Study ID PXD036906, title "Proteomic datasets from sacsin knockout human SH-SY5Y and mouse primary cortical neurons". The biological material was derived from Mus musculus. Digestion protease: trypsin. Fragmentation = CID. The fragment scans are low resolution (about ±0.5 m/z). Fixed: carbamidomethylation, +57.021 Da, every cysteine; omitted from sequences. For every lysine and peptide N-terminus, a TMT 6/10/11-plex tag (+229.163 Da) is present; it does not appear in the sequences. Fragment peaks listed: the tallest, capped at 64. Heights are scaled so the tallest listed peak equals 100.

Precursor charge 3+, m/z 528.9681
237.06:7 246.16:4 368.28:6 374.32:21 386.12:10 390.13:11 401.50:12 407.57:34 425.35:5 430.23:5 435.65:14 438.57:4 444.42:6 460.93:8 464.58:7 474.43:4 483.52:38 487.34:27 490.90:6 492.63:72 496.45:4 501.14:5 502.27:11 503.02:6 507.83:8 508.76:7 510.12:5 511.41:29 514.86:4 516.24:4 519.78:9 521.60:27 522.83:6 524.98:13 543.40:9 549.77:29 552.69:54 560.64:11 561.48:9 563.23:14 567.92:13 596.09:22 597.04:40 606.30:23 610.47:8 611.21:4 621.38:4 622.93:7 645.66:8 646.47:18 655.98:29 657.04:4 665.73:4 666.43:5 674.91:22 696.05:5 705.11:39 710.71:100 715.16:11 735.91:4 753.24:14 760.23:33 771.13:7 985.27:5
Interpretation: NGQLEVDIIQAR (90%)
Mods: only the fixed ones
Calculated mass: 1583.8834 Da
Error: -0.6 ppm
Bond coverage: 7 of 11
Taxon: Mus musculus
Order not fixed by the main ion series: Q3-E5, D7-I8, A11-R12
Interpreted peaks:
237.06 7 ?
246.16 4 y2
368.28 6 ?
374.32 21 y3
386.12 10 ?
390.13 11 ?
401.50 12 b2
407.57 34 y7++
425.35 5 ?
430.23 5 ?
435.65 14 b6++
438.57 4 ?
444.42 6 ?
460.93 8 ?
464.58 7 ?
474.43 4 ?
483.52 38 ?
487.34 27 y4
490.90 6 ?
492.63 72 ?
496.45 4 ?
501.14 5 ?
502.27 11 ?
503.02 6 ?
507.83 8 ?
508.76 7 ?
510.12 5 ?
511.41 29 b3-H2O
514.86 4 ?
516.24 4 ?
519.78 9 ?
521.60 27 ?
522.83 6 ?
524.98 13 ?
543.40 9 ?
549.77 29 b8++
552.69 54 ?
560.64 11 ?
561.48 9 ?
563.23 14 ?
567.92 13 ?
596.09 22 ?
597.04 40 ?
606.30 23 b9++
610.47 8 ?
611.21 4 ?
621.38 4 y11++
622.93 7 ?
645.66 8 ?
646.47 18 ?
655.98 29 ?
657.04 4 ?
665.73 4 ?
666.43 5 ?
674.91 22 ?
696.05 5 ?
705.11 39 ?
710.71 100 ?
715.16 11 ?
735.91 4 ?
753.24 14 ?
760.23 33 ?
771.13 7 ?
985.27 5 ?